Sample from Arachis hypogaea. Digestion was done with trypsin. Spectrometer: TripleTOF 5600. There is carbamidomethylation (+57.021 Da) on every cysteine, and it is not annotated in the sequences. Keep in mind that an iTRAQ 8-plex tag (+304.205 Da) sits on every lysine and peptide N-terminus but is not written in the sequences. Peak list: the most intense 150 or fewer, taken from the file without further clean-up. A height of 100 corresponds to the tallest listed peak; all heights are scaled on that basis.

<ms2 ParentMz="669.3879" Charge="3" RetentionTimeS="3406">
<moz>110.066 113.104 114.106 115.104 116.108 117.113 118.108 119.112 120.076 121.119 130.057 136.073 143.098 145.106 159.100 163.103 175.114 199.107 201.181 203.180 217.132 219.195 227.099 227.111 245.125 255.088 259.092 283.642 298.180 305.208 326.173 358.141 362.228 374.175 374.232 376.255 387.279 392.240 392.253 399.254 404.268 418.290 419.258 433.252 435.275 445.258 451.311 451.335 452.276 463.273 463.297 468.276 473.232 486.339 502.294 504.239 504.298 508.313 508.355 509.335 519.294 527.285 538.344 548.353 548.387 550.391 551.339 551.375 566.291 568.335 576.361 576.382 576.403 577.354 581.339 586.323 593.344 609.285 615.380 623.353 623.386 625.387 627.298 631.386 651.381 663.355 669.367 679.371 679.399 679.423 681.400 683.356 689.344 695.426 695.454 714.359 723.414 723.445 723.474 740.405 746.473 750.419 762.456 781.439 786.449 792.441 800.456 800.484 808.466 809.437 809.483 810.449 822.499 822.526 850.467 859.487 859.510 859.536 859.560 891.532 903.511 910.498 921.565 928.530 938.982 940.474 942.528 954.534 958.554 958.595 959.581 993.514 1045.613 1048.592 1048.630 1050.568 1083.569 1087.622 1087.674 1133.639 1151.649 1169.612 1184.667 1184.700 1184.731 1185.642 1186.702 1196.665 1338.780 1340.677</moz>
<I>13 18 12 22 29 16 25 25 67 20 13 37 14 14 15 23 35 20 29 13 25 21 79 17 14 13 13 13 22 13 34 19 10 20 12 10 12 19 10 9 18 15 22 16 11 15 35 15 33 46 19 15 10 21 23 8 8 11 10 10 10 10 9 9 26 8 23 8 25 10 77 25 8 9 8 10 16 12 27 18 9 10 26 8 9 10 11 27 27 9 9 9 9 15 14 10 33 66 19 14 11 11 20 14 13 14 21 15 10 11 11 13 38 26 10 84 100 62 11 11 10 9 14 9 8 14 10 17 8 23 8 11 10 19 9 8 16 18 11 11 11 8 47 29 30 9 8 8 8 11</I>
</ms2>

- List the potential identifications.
  1. SALFVPEVPFEVLVR [99%]

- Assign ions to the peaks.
  859.510 [y7]; 576.361 [b3]; 723.445 [b4]; 1184.667 [y10]; 463.273 [b2]; 822.499 [b5]; 116.108 [reporter]; 615.380 [y5]; 118.108 [reporter]; 119.112 [reporter]; 115.104 [reporter]; 486.339 [y4]; 121.119 [reporter]; 762.456 [y6]; 392.240 [b1]; 1048.592 [b7]; 1087.622 [y9]; 113.104 [reporter]; 117.113 [reporter]; 114.106 [reporter]; 586.323 [int PFEVL]; 958.554 [y8]

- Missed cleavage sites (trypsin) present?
  Missed cleavages: none.

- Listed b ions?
  b1, b2, b3, b4, b5 and b7.